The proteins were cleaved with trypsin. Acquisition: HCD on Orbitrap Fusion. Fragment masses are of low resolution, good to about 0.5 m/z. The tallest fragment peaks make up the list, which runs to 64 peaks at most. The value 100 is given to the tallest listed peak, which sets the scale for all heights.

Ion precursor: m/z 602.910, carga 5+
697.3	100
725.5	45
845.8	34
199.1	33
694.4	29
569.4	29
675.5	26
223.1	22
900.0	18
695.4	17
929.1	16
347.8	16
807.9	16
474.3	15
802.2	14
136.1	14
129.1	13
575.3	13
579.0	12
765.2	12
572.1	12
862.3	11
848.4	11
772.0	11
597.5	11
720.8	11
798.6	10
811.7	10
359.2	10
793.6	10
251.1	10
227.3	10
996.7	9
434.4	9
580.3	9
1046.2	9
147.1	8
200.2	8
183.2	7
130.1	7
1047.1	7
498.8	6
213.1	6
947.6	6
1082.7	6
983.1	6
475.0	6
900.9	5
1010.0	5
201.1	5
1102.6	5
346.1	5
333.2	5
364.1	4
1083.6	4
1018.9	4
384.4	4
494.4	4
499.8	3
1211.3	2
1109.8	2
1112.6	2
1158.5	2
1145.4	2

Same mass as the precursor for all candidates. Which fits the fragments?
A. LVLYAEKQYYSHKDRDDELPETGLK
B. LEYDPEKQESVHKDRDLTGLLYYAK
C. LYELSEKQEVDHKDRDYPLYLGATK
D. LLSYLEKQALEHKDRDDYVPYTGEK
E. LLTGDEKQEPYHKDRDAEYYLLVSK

D
Matched fragment ions of the b and y series: 7 for A, 5 for B, 7 for C, 21 for D and 6 for E.

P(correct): 0.99
Peak assignments: y1-H2O+ 129.1, immonium Y 136.1, y1+ 147.1, a2+ 199.1, b2+ 227.3, y3+ 333.2, y6++ 347.8, y4+ 434.4, y14+++ 575.3, b10++ or y5-NH3+ 580.3, y6+ 694.4, y6+ iso1 695.4, y13++ or y7+ 793.6, y20+++ 807.9, y21+++ 845.8, y14++ 862.3, y22+++ 900.0, y23+++ 929.1, a8+ 947.6, y16++ 983.1, y18++ 1082.7, b18++ 1109.8, y20++ 1211.3